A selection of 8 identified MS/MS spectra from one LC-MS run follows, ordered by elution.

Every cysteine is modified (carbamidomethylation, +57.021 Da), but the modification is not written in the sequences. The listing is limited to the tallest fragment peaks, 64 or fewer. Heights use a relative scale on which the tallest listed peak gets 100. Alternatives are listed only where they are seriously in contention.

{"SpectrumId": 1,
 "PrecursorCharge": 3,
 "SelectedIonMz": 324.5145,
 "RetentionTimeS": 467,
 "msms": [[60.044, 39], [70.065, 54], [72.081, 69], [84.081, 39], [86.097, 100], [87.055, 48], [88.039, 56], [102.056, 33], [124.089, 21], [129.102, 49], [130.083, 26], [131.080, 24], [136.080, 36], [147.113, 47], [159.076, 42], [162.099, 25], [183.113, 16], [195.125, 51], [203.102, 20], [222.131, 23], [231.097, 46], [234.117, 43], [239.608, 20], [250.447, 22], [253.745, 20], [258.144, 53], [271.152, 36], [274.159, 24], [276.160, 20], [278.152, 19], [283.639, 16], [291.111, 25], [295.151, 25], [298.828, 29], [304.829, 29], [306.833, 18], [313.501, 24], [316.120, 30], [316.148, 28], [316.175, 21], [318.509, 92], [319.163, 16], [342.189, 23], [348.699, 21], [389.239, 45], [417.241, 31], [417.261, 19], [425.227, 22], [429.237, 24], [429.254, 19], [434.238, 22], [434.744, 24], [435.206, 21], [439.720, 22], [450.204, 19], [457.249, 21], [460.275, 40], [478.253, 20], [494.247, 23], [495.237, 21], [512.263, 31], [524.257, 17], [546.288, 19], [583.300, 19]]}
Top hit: NRPGSALEK, probability 99%
What each peak is:
ion	m/z
imm L/I	86.097
parent-H2O+++	318.509
imm P	70.065
y2-H2O	258.144
y3++	195.125
y1-H2O	129.102
a1	87.055
y1	147.113
y3	389.239
internal-SA	159.076
y4	460.275
imm S	60.044
imm K-NH3	84.081
b2	271.152
b2++	136.080
imm E	102.056
b5	512.263
internal-SA-CO	131.080
y5++	274.159
b5-H2O	494.247
y4-NH3++	222.131
y7-H2O++	342.189
b4	425.227
b7++	348.699
b5-NH3	495.237
y2	276.160
b6	583.300
b6-NH3++	283.639

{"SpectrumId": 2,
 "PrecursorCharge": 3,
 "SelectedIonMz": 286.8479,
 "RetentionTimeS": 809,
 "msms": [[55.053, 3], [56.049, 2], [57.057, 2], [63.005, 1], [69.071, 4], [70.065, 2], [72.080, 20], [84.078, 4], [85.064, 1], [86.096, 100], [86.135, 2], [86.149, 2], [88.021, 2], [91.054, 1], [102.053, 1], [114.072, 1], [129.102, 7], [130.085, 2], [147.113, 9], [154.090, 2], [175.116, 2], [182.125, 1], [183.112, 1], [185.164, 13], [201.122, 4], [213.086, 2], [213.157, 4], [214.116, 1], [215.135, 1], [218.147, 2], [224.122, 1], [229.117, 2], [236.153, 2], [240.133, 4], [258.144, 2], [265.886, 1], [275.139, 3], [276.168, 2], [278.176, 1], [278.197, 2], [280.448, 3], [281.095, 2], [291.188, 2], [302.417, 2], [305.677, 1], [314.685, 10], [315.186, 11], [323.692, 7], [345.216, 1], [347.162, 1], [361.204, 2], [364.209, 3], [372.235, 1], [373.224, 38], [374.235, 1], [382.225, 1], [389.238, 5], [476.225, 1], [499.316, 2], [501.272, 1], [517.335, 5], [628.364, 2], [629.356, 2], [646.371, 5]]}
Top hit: IVEKLEK, probability 98%
What each peak is:
ion	m/z
imm L/I	86.096
y6++	373.224
imm V	72.080
a2	185.164
y5-H2O++	314.685
y1	147.113
y1-H2O	129.102
y5++	323.692
y5	646.371
y3	389.238
y4	517.335
internal-VE-CO	201.122
b2	213.157
y1-NH3	130.085
internal-VE	229.117
y2-H2O	258.144
y4-H2O	499.316
y5-NH3	629.356
y5-H2O	628.364

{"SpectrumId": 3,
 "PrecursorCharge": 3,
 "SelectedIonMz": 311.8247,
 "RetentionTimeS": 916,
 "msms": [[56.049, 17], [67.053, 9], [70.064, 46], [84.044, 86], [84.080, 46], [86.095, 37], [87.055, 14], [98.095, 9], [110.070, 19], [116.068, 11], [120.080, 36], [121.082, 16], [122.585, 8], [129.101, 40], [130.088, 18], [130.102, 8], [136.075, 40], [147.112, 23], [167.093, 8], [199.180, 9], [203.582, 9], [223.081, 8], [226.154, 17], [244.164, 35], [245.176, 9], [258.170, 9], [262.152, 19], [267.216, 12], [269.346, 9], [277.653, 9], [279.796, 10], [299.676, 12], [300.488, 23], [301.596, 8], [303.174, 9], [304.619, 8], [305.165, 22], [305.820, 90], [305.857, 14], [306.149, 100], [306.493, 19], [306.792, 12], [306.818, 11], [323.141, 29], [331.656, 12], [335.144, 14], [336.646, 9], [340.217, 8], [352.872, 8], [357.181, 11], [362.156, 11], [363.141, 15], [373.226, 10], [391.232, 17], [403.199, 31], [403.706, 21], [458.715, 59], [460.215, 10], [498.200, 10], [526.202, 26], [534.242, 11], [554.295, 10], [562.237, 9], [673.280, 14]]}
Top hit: QGGHYFPK, probability 99%
What each peak is:
ion	m/z
parent-NH3+++	306.149
parent-H2O+++	305.820
imm Q-NH3	84.044
imm K-NH3	84.080
imm P	70.064
imm Y	136.075
y1-H2O	129.101
imm F	120.080
y2	244.164
y7++	403.199
b5-NH3	526.202
y1	147.112
imm H	110.070
y1-NH3	130.088
y3	391.232
y2-H2O	226.154
b4-NH3	363.141
b4-H2O	362.156
y4	554.295
b6-H2O++	336.646
y4++	277.653
y2++	122.585

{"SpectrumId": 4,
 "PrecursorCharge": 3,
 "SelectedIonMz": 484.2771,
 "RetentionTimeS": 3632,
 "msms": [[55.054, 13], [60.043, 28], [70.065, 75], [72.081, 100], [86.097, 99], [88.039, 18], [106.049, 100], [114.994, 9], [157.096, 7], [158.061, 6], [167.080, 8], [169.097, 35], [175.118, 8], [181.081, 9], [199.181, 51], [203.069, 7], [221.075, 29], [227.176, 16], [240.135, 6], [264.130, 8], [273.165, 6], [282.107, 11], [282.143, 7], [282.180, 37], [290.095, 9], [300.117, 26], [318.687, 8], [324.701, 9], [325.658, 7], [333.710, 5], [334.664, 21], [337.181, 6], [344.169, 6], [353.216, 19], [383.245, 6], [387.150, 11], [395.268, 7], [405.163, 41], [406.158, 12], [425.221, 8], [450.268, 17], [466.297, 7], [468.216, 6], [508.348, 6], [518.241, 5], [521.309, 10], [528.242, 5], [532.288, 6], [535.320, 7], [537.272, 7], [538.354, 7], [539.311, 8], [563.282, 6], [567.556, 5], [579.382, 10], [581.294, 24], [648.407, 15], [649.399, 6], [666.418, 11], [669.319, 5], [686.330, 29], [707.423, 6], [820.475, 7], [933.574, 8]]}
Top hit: LLPALASVPALPSDS, probability 99%
What each peak is:
ion	m/z
imm V	72.081
y1	106.049
imm L/I	86.097
imm P	70.065
a2	199.181
y4	405.163
internal-LPA	282.180
internal-PA	169.097
y7	686.330
y2	221.075
imm S	60.043
internal-PSD	300.117
internal-PALPSD	581.294
internal-PALA	353.216
y1-H2O	88.039
b2	227.176
b7-H2O	648.407
y4-H2O	387.150
b7	666.418
internal-PSD-H2O	282.107
b6	579.382
y3-H2O	290.095
b10	933.574
b4	395.268
y2-H2O	203.069
b5	508.348
y5	518.241

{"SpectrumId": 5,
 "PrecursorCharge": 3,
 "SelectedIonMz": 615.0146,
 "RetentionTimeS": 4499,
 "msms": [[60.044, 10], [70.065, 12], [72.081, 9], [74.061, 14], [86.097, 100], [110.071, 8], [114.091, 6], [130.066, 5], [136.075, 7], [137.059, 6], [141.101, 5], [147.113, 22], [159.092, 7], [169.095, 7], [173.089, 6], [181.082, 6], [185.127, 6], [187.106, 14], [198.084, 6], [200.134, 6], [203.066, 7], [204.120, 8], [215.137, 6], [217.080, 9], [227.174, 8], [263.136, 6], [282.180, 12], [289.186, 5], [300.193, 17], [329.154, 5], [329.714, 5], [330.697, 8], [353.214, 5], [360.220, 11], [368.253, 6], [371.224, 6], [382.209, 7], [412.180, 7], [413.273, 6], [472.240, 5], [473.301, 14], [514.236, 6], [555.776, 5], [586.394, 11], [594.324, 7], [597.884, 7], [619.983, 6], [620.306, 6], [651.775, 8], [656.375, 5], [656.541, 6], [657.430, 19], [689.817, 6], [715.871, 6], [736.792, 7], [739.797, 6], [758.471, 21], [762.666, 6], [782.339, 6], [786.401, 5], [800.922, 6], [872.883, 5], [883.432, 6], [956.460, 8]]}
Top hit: VSLLGWSDGGITALIAAAK, probability 99%
What each peak is:
ion	m/z
imm L/I	86.097
y1	147.113
y8	758.471
y7	657.430
b3	300.193
y1++	74.061
b2	187.106
y5	473.301
b3-H2O	282.180
y4	360.220
y6	586.394
imm S	60.044
imm V	72.081
internal-LL	227.174
imm W	159.092
b2-H2O	169.095
internal-SD	203.066
y13++	594.324
internal-AL	185.127
internal-IT	215.137
y8-NH3++	371.224
b4	413.273
y3	289.186
b6	656.375

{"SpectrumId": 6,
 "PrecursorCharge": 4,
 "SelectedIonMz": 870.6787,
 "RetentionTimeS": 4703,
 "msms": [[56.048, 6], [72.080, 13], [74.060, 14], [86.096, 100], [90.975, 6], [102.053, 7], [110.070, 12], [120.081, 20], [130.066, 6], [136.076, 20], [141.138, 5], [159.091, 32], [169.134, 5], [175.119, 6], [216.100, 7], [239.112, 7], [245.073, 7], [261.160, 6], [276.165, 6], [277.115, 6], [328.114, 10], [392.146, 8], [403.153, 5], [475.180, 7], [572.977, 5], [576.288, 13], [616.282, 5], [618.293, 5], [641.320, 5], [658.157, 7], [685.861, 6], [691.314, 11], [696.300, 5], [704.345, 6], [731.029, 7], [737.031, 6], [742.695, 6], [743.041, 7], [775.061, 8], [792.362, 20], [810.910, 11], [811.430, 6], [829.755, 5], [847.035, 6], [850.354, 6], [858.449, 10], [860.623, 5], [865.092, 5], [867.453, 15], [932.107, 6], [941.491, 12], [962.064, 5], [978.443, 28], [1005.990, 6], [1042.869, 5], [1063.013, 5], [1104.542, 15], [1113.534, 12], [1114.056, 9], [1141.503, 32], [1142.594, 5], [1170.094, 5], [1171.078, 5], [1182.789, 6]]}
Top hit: HTVYDGALPHPFAITIFEDTIYWTDWNTR, probability 90%
What each peak is:
ion	m/z
imm L/I	86.096
y8	1141.503
imm W	159.091
y7	978.443
imm Y	136.076
imm F	120.081
y6	792.362
b16++	867.453
b20-H2O++	1104.542
imm T	74.060
y4	576.288
imm V	72.080
b20++	1113.534
imm H	110.070
y5	691.314
b15++	810.910
b16-H2O++	858.449
internal-FED	392.146
imm E	102.053
b2	239.112
y1	175.119
internal-IF	261.160
b20+++	742.695
y2	276.165
b21++	1170.094
b19++	1063.013

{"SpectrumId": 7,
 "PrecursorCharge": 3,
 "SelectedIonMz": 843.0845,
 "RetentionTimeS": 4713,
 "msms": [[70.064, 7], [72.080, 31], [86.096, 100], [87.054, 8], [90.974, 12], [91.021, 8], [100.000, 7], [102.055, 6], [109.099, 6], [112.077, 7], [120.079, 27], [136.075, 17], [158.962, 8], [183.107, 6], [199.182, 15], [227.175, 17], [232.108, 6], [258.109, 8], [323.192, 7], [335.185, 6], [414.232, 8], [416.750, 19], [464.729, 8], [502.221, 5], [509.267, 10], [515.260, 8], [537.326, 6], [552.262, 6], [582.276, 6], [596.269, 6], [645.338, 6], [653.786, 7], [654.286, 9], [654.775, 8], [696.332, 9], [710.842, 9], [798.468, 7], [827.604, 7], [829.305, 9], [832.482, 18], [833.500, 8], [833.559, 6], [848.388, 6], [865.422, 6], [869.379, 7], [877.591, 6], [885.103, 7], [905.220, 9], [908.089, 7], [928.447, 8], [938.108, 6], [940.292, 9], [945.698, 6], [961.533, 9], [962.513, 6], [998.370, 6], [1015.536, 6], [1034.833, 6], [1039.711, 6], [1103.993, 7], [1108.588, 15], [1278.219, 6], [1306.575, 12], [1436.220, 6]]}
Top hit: DNTAVHQVYYDIFEPLLSQFK, probability 90%
What each peak is:
ion	m/z
imm L/I	86.096
imm V	72.080
imm F	120.079
y7++	416.750
y7	832.482
imm Y	136.075
internal-LL	227.175
internal-LL-CO	199.182
y9	1108.588
b11	1306.575
y4	509.267
y8	961.533
b11++ 13C	654.286
imm N	87.054
imm P	70.064
b11++	653.786
b10++	596.269
b8	865.422
imm E	102.055
b14++	848.388

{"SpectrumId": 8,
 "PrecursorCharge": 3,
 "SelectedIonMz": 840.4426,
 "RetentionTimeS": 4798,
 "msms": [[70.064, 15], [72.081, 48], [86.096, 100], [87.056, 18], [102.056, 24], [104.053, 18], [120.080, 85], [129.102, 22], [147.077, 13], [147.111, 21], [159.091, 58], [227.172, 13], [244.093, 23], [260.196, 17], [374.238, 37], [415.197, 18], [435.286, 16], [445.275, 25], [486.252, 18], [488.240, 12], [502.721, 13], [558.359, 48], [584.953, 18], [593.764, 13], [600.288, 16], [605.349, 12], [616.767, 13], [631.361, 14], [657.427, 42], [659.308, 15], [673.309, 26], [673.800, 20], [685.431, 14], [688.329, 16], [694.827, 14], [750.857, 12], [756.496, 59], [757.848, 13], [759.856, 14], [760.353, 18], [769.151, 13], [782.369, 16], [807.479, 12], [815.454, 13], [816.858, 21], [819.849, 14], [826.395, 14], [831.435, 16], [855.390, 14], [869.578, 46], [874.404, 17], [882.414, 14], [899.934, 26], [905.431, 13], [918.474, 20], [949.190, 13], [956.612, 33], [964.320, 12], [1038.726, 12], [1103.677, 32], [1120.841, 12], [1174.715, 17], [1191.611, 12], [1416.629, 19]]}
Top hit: KEDIAMWEVNEAFSLVVLANIK, probability 99%
What each peak is:
ion	m/z
imm L/I	86.096
imm F	120.080
y7	756.496
imm W	159.091
y5	558.359
imm V	72.081
y8	869.578
y6	657.427
y3	374.238
y9	956.612
y10	1103.677
b11++	673.309
y4	445.275
imm E	102.056
internal-NE	244.093
y1-H2O	129.102
y1	147.111
b12	1416.629
imm M	104.053
b4	486.252
imm N	87.056
internal-WEV	415.197
y11	1174.715
y2	260.196
b7	874.404
b6	688.329
b15++	882.414

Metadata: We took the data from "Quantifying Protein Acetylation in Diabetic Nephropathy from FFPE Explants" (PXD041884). Taxonomy: Homo sapiens. Sample conditions: material: kidney explant tissue (formalin-fixed paraffin-embedded); clinical group: non-diabetic control. Proteolytic enzyme: trypsin. The peptide ions were fragmented by CID; the mass spectrometer was 6550 iFunnel Q-TOF LC/MS.